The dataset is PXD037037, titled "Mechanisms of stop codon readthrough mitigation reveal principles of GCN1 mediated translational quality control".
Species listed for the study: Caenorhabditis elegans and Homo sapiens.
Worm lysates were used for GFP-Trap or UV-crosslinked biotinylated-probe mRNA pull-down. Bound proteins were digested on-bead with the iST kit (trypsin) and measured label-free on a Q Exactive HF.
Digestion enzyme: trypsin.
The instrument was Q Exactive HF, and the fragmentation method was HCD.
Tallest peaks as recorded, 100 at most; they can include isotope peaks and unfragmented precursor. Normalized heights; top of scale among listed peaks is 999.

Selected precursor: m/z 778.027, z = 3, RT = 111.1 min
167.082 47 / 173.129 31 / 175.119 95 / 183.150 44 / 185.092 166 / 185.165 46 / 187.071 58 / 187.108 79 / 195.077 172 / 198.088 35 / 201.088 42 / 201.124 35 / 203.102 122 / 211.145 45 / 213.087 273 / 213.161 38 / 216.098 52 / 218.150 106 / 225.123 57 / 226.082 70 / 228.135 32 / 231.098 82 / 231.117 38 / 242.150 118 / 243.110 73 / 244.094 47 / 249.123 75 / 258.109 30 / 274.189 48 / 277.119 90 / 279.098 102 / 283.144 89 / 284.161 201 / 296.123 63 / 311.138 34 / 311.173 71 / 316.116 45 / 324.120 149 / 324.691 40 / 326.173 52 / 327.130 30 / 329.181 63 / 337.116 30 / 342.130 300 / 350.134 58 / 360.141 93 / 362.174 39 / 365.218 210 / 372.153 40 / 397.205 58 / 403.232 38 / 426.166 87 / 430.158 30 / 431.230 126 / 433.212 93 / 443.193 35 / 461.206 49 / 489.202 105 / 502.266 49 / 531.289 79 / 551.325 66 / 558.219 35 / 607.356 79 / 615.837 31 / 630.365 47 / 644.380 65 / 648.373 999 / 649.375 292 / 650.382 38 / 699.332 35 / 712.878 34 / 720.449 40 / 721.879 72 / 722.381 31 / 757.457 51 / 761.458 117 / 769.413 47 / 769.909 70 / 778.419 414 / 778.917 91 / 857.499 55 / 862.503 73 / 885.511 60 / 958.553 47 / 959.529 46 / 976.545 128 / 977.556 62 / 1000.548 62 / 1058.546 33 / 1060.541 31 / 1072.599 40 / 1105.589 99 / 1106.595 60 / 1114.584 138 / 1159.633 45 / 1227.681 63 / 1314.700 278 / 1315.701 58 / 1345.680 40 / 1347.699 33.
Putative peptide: ETEFYDAENQENTIPK[Carboxymethyl]FAK [75%]
Precursor neutral mass: 2331.059 Da
Fragment ions:
| m/z | ion |
|---|---|
| 201.124 | y2-NH3 |
| 203.102 | a2 |
| 213.087 | b2-H2O |
| 218.150 | y2 |
| 231.098 | b2 |
| 311.173 | NTI-H2O internal |
| 316.116 | DAE internal |
| 324.691 | y5^2+ |
| 329.181 | NTI internal |
| 342.130 | b3-H2O |
| 350.134 | YDA internal |
| 360.141 | b3 |
| 365.218 | y3 |
| 372.153 | ENQ internal |
| 426.166 | FYD internal |
| 430.158 | DAEN internal |
| 431.230 | PK[Carboxymethyl]F internal |
| 443.193 | AENQ internal |
| 489.202 | b4-H2O |
| 502.266 | PK[Carboxymethyl]FA internal |
| 551.325 | y4 |
| 648.373 | y5 |
| 649.375 | y5 13C |
| 650.382 | y5 13C2 |
| 761.458 | y6 |
| 862.503 | y7 |
| 959.529 | y8-NH3 |
| 976.545 | y8 |
| 977.556 | y8 13C |
| 1105.589 | y9 |
| 1106.595 | y9 13C |
| 1347.699 | y11 |